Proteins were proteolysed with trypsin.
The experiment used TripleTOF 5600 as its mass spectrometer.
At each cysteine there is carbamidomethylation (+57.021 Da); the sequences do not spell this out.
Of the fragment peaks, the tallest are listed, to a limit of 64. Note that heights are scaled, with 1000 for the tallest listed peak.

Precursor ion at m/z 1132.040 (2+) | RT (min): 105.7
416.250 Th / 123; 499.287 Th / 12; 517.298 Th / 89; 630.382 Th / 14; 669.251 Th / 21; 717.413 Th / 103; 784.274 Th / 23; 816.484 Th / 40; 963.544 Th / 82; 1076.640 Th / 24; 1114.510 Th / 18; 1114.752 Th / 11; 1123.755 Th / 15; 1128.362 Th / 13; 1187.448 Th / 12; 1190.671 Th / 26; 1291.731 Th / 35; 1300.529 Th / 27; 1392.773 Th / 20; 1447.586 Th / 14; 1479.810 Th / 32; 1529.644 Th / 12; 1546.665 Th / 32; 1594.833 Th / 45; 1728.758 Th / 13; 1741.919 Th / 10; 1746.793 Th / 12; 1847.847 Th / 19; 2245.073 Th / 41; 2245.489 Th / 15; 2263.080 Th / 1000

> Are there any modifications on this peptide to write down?
Nope.

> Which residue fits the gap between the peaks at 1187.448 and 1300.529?
The difference is 113.081, which corresponds to leucine or isoleucine (L/I), residue mass 113.084.

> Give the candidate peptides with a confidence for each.
YEDNFDSTTNLFVSITPATK
Confidence: 99%

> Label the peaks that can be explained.
2263.08: p, 416.25: y4, 717.41: y7, 517.30: y5, 963.54: y9, 1594.83: y15, 816.48: y8, 1291.73: y12, 1546.67: b13, 1479.81: y14, 1300.53: b11, 1190.67: y11, 1076.64: y10, 784.27: b6, 669.25: b5, 1392.77: y13, 1847.85: b16, 630.38: y6, 1447.59: b12, 1728.76: b15-H2O, 1746.79: b15, 1529.64: b13-NH3, 1187.45: b10, 499.29: y5-H2O, 1741.92: y16

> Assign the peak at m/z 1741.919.
The ion y16 accounts for m/z 1741.919: the last 16 residues (FDSTTNLFVSITPATK), charge 1+.

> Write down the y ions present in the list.
y4, y5, y6, y7, y8, y9, y10, y11, y12, y13, y14, y15 and y16.